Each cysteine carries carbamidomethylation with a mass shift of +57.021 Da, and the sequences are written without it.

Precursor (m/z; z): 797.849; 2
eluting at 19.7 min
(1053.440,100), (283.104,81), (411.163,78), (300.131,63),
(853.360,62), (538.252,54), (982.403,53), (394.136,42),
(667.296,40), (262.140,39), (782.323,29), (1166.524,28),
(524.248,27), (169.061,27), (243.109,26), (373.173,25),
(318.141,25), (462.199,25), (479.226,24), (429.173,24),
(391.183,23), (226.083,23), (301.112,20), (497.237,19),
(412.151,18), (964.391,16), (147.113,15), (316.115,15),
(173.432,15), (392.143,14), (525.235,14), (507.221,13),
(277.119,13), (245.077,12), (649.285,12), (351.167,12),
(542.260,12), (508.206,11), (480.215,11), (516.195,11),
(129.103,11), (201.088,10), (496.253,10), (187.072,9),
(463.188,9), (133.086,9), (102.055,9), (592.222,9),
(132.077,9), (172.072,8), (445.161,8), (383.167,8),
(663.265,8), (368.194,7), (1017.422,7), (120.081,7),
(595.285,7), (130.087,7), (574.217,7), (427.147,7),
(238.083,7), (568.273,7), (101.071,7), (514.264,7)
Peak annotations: Q immonium 101.071, a(1) 102.055, F immonium 120.081, y(1)-H2O 129.103, y(1)-NH3 130.087, y(1) 147.113, b(2)-H2O 169.061, int. GN 172.072, b(2) 187.072, int. AE 201.088, int. NQ 243.109, int. DE 245.077, y(2) 262.140, int. EF 277.119, b(3)-H2O 283.104, int. GNQ 300.131, b(3) 301.112, int. EAD 316.115, y(3)-H2O 373.173, y(3) 391.183, int. DEF 392.143, b(4)-H2O 411.163, b(4)-NH3 412.151, b(4) 429.173, int. EADE 445.161, a(5) 514.264, b(5)-H2O 524.248, b(5)-NH3 525.235, y(4) 538.252, b(5) 542.260, b(6)-H2O 595.285, y(5)-H2O 649.285, y(5) 667.296, y(6) 782.323, y(7) 853.360, y(8)-H2O 964.391, y(8) 982.403, y(9) 1053.440, y(10) 1166.524
Proposed sequence: EGNQLAEADEFEDK (prob. 0.99)
Mods: none | Calculated monoisotopic mass: 1593.6795 Da | Share of listed intensity explained: 76% | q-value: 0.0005 | Neutral mass: 1593.683 Da

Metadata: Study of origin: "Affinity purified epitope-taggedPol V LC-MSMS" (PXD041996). Sample species: Arabidopsis thaliana. Digestion: trypsin. The instrument in this experiment was Q Exactive; ions were fragmented by HCD.